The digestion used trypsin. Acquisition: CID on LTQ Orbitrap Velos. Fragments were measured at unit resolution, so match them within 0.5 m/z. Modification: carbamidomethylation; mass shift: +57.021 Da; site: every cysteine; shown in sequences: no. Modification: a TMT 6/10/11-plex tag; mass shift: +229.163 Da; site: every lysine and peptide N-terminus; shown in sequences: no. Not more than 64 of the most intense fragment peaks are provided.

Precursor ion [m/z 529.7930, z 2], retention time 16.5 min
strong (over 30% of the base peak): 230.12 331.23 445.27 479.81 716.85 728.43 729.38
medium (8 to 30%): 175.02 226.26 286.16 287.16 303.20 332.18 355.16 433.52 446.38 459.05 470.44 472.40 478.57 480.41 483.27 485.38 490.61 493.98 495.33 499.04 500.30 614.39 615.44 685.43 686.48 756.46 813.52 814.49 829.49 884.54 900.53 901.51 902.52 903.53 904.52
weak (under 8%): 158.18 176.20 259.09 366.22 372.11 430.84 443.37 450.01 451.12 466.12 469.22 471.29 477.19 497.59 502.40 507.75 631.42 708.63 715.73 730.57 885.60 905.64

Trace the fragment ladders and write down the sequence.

Precursor m/z 529.7930, charge 2+, neutral mass 1057.571 Da.

Here is the y series, read from the C-terminus and starting from water plus a proton (19.018):
y(n) 303.20: +284.18 = a gap that could be F + H, or H + M(+15.99), or Q + R
y(n) 445.27: +142.07 = a mass that would fit A + A
y(n) 631.42: +186.15 = a gap that could be W, or A + D, or E + G, or S + V
y(n) 728.43: +97.01 = P
Subtract the last y ion from the whole peptide (MH+): 330.15 = T with the terminal +229.16

Start at 1.007 (a proton) and follow the b series from the N-terminus:
b1 331.23: +330.22 = T with the terminal +229.16
b3 485.38: +154.15 = a gap that could be G + P
b4 614.39: +129.01 = E
b5 685.43: +71.04 = A
b6 756.46: +71.03 = A
b7 813.52: +57.06 = G
b8 884.54: +71.02 = A
How far from the last b ion to MH+ minus water? 156.03 = R

Between the cleavages of b 485.38 and y 631.42, by the precursor mass: 57.21 = G

The match is the peptide TPGEAAGAR. Its calculated mass is 1057.572 Da.

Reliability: 99%
Matched peaks:
mz,ion
303.20,y3+
445.27,y5+
631.42,y7+
728.43,y8+
331.23,b1+
485.38,b3+
614.39,b4+
685.43,b5+
756.46,b6+
813.52,b7+
884.54,b8+
158.18,y1-NH3+
286.16,y3-NH3+
446.38,y5+ isotope
615.44,b4+ isotope
729.38,y8+ isotope
885.60,b8+ isotope